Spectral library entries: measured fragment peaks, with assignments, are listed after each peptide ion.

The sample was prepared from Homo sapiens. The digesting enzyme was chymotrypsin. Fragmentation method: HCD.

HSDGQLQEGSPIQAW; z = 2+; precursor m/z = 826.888
1039.447   100.0 = b(10)
1249.583   52.1 = b(12)
1021.436   44.8 = b(10)-H2O
339.204   42.1 = int PIQ
205.098   37.5 = y(1)
1088.601   35.2
766.349   31.6 = b(7)
276.135   30.8 = y(2)
895.392   29.7 = b(8)
1377.642   28.4 = b(13)
1087.600   27.6
614.331   23.8 = y(5)
638.291   23.4 = b(6)
386.183   18.9 = y(3)-H2O
724.844   18.8 = b(14)++
188.071   18.8
183.150   15.9 = int PI-CO
952.414   14.9 = b(9)
525.207   14.3 = b(5)
1086.599   13.9
178.316   13.2
410.241   12.7 = int PIQA
404.194   12.6 = y(3)
200.103   10.9 = int QA
1448.680   10.2 = b(14)
211.145   10.0 = int PI
1067.445   9.5
159.092   9.2 = W immonium
1221.589   9.1 = a(12)
559.748   8.6 = b(11)-H2O++
511.222   8.2 = b(10)-H2O++
680.322   7.9 = b(13)-H2O++
903.007   7.0
1230.508   6.6
715.839   6.5 = b(14)-H2O++
1416.572   6.5
1011.451   6.2 = a(10)
1085.599   6.2
239.103   6.1
568.753   5.8 = b(11)++
136.076   5.7
520.227   5.5 = b(10)++
387.167   5.3 = y(3)-NH3
1084.596   5.3
182.082   5.2
1003.426   5.1
228.171   5.1
625.296   5.1 = b(12)++
225.099   4.9 = b(2)
1231.574   4.9 = b(12)-H2O
610.296   4.9 = a(6)
410.209   4.8
201.087   4.7
597.305   4.4 = y(5)-NH3
1287.530   4.2
261.160   4.2
483.258   4.2
748.340   4.2 = b(7)-H2O
182.093   4.1
554.295   4.1
1136.500   4.0 = b(11)
448.200   4.0 = b(8)++
172.108   3.9 = int QA-CO
242.150   3.8 = int QL
Probability correct: 0.99

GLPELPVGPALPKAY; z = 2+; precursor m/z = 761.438
1012.584   100.0 = y(10)
227.103   40.6 = int PE
478.267   34.6 = y(4)
340.188   33.8 = int LPE
676.386   28.6 = y(13)++
535.325   18.9 = int PVGPAL
816.463   18.8 = y(8)
482.299   16.1 = a(5)
226.155   13.4 = int PK
397.209   12.9 = b(4)
1125.669   12.2 = y(11)
510.294   12.0 = b(5)
874.505   11.1
759.442   8.8 = y(7)
1351.765   8.6 = y(13)
831.510   7.3
199.108   6.8 = int PE-CO
143.118   6.7 = a(2)
506.796   6.2 = y(10)++
563.339   6.1 = y(11)++
507.330   6.1 = int PALPK
244.130   5.8
129.102   4.8
1044.611   4.2 = b(11)
1254.712   3.9 = y(12)
593.331   3.7 = int PELPVG
585.849   3.7
933.488   3.6
297.193   3.6 = int PKA
647.353   3.6
591.351   3.5 = y(5)
915.531   3.5 = y(9)
178.312   3.3
536.309   3.3 = int PELPV
268.166   2.7 = b(3)
312.193   2.7
422.241   2.7 = int PVGPA
369.214   2.7 = a(4)
381.214   2.6 = y(3)
846.510   2.5
648.409   2.4
171.113   2.4 = b(2)
263.140   2.2
932.486   2.1
283.141   2.0
136.076   2.0 = Y immonium
169.097   1.9 = int PA
994.574   1.9
813.500   1.9
931.528   1.8 = b(10)
635.390   1.8 = b(13)++
197.129   1.8 = int PV
1146.601   1.7
229.155   1.7
182.081   1.7 = y(1)
667.381   1.5 = y(13)-H2O++
705.431   1.5
862.453   1.5
166.087   1.5
822.418   1.5
169.134   1.5 = int PV-CO
437.241   1.4 = int PELP
253.119   1.4 = y(2)
339.204   1.4 = int GPAL
Probability correct: 0.99

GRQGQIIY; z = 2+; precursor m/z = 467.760
640.354   100.0 = b(6)
612.359   56.4 = a(6)
527.270   41.7 = b(5)
182.082   37.3 = y(1)
233.166   26.1
725.444   26.1 = a(7)
753.439   26.0 = b(7)
263.140   21.0
298.170   18.8
165.055   18.6
306.684   17.8
136.076   15.9 = Y immonium
187.145   15.3
207.098   14.3
336.106   12.2
215.140   11.1
261.160   10.1
295.166   9.1 = y(2)
120.081   8.0
595.333   8.0
205.065   7.9
253.119   7.0
289.657   6.7
283.130   6.7
264.139   6.2 = b(5)++
263.070   5.5
129.103   5.4
231.062   5.1
320.681   4.9 = b(6)++
499.275   4.8 = a(5)
363.226   4.7
133.061   4.5
214.130   4.3 = b(2)
189.088   4.3
255.625   4.1 = b(5)-NH3++
201.124   4.0
199.181   3.9
354.712   3.8
312.168   3.7 = b(6)-NH3++
416.238   3.6
623.328   3.5 = b(6)-NH3
265.165   3.4
284.173   3.3
157.134   3.2
183.113   3.1
104.053   3.1
272.107   2.9
303.654   2.9
403.163   2.9
449.241   2.9
286.177   2.8
185.129   2.8
510.244   2.7 = b(5)-NH3
366.215   2.6
302.172   2.6
399.211   2.6 = b(4)
247.112   2.5
221.093   2.5
587.317   2.4
166.087   2.4
237.124   2.4
362.209   2.3
365.183   2.2
639.371   2.2
Probability correct: 0.99

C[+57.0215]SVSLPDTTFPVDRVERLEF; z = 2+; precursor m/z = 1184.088
804.926   100.0 = y(13)++
1175.582   79.0 = precursor-NH3++
948.529   34.9 = y(7)
1175.085   28.7 = precursor-H2O++
1110.556   26.6
1101.550   18.7 = b(19)++
1803.891   18.5
1138.586   13.7
407.194   13.3
564.316   12.1 = y(4)
910.966   12.1 = y(15)++
1162.077   11.7
873.402   7.1
1242.653   6.9 = y(10)-NH3
1419.650   6.8 = b(13)
980.487   6.5 = b(17)++
416.161   6.3 = b(4)-H2O
1608.842   6.0 = y(13)
529.246   5.6 = b(5)-H2O
434.172   4.6 = b(4)
759.337   4.5 = b(7)
1820.923   4.2 = y(15)
178.317   3.9
1011.024   3.9 = y(17)++
329.129   3.8 = b(3)-H2O
511.235   3.8
296.141   3.7
967.506   3.6 = y(16)++
1166.578   3.6
1037.029   3.5 = b(18)++
1259.679   3.3 = y(10)
347.139   3.3 = b(3)
731.391   2.9
1061.062   2.9
1087.553   2.9
547.256   2.8 = b(5)
1090.490   2.6 = b(10)-H2O
296.016   2.5
242.114   2.3
204.087   2.3
474.769   2.3
1023.532   2.3
1169.085   2.3
412.166   2.3
519.262   2.2 = a(5)
703.877   2.1 = y(11)++
166.087   2.1 = y(1)
931.505   2.1 = y(7)-NH3
795.920   2.0 = y(13)-H2O++
562.253   2.0 = int PDTTF
782.911   2.0
792.430   2.0 = y(6)
754.401   2.0 = y(12)++
201.124   2.0 = int SL
902.454   2.0 = y(15)-NH3++
248.071   2.0 = b(2)
1093.042   2.0 = b(19)-NH3++
296.266   1.9
1046.534   1.9 = y(8)-NH3
296.155   1.9
1389.724   1.9 = y(11)-NH3
1802.913   1.8 = y(15)-H2O
389.183   1.7
1108.501   1.7 = b(10)
Probability correct: 0.99